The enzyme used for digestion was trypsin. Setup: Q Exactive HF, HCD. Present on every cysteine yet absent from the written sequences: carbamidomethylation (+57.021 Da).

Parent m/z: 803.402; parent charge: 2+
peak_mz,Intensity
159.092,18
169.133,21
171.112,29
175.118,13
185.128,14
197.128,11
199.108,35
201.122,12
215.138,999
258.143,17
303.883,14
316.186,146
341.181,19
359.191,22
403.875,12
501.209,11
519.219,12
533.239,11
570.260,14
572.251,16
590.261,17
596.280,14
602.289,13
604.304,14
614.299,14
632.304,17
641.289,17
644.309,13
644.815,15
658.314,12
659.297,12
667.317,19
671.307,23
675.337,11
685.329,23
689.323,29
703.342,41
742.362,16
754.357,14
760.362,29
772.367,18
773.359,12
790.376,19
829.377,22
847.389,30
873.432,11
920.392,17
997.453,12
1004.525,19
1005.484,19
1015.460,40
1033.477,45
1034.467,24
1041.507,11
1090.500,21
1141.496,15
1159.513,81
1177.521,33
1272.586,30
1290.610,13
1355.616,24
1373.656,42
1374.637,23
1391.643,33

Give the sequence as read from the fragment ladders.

The precursor sits at m/z 803.402 with charge 2+, so the neutral mass is 1604.789 Da.

Series: b; read from: N-terminus; start: a proton (1.007):
b2 171.112: +170.105 = perhaps A + V, or G + L/I (order unknown)
b3 258.143: +87.031 = S
b4 359.191: +101.048 = T
b5 519.219: +160.028 = C(+57.02)
b6 632.304: +113.085 = L/I
b7 703.342: +71.038 = A
b8 790.376: +87.034 = S
b9 847.389: +57.013 = G
b10 1033.477: +186.088 = W
b11 1090.500: +57.023 = G
b12 1177.521: +87.021 = S
b13 1290.610: +113.089 = L/I
b14 1391.643: +101.033 = T
Last b ion to whole peptide (MH+, less water): 196.14 = an unread stretch

What the steps support is <gap 170.105>STCLASGWGSLT<gap 196.14>; they leave the rest open. Read L as L or I.

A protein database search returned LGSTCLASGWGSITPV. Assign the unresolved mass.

LG accounts for the 170.105 gap (calc. 170.106).
PV accounts for the 196.14 gap (calc. 196.121).
Whole peptide: calculated 1604.787 Da, measured 1604.789.

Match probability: 0.99
Peak identities: immonium W at 159.092 | b2 at 171.112 | int(LA) at 185.128 | y2-H2O at 197.128 | int(TP) at 199.108 | int(SI) at 201.122 | y2 at 215.138 | b3 at 258.143 | y3 at 316.186 | b4-H2O at 341.181 | b4 at 359.191 | b5-H2O at 501.209 | b5 at 519.219 | b6-H2O at 614.299 | b6 at 632.304 | b7-H2O at 685.329 | b7 at 703.342 | b8-H2O at 772.367 | b8 at 790.376 | b9-H2O at 829.377 | b9 at 847.389 | a10 at 1005.484 | b10-H2O at 1015.460 | b10 at 1033.477 | b11 at 1090.500 | b12-H2O at 1159.513 | b12 at 1177.521 | b13-H2O at 1272.586 | b13 at 1290.610 | b14-H2O at 1373.656 | b14 at 1391.643